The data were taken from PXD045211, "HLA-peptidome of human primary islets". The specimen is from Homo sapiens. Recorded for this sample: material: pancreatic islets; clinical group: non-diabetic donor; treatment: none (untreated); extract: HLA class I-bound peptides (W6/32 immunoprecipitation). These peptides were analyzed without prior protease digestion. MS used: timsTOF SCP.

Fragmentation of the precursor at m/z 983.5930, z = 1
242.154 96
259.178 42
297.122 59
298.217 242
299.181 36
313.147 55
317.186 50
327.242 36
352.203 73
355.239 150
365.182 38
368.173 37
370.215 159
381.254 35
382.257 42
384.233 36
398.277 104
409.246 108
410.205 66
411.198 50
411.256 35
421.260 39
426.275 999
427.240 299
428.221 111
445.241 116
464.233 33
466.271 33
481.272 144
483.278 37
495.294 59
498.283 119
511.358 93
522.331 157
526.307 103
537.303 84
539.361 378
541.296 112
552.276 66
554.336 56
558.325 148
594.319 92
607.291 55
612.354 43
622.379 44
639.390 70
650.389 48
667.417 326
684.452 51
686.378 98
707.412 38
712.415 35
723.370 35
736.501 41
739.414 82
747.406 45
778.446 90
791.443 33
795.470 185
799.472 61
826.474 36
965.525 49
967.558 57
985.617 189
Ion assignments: y3 = 317.19; y4 = 445.24; y5 = 558.33; y6 = 686.38; y7 = 799.47; b3 = 298.22; b4 = 426.28; b5 = 539.36; b6 = 667.42; b7 = 795.47; y4-17 = 428.22; y5-17 = 541.30; b4-17 = 409.25; b5-17 = 522.33; b6-17 = 650.39; b7-17 = 778.45; a4 = 398.28; a5 = 511.36; internal LQ = 242.15; internal LLQ = 355.24; internal QIQ = 370.22
Candidate sequences:
1. ALLQIQQGL | 0.99
PTMs: none
Elemental formula: C44H78N12O13
Monoisotopic mass: 982.5811 Da
Share of listed intensity explained: 59%
Residues the ladder does not order: A1-L2, G8-L9